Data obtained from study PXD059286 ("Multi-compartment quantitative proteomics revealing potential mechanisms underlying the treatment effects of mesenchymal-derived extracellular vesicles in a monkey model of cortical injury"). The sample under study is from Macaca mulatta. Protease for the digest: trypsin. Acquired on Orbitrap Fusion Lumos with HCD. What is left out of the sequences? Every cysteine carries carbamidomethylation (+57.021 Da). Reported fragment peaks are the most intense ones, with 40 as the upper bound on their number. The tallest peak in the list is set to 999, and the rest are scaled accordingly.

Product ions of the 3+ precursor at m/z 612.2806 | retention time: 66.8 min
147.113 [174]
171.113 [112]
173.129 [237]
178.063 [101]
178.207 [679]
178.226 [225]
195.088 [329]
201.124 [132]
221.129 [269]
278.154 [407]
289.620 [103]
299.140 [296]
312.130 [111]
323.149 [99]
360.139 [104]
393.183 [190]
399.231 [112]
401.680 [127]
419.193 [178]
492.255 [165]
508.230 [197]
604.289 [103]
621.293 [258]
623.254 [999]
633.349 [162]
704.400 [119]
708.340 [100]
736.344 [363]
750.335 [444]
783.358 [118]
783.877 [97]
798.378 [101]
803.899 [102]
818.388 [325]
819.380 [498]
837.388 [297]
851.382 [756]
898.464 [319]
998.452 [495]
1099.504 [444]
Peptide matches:
1) GHGAANDLTFTEEVDMK	very high, 99%
Mods: none | Theoretical neutral mass: 1833.8203 Da | Explained intensity: 64% | Bond coverage: 13 of 16 | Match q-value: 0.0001 | Precursor neutral mass: 1833.820 Da
Explained peaks: 147.113 y1 | 195.088 b2 | 278.154 y2 | 312.130 b7^2 | 323.149 b4 | 360.139 int TEE | 393.183 y3 | 419.193 b9^2 | 492.255 y4 | 508.230 b6 | 621.293 y5 | 623.254 b7 | 708.340 a8 | 736.344 b8 | 750.335 y6 | 783.358 y14-H2O^2 | 819.380 b9-H2O | 837.388 b9 | 851.382 y7 | 998.452 y8 | 1099.504 y9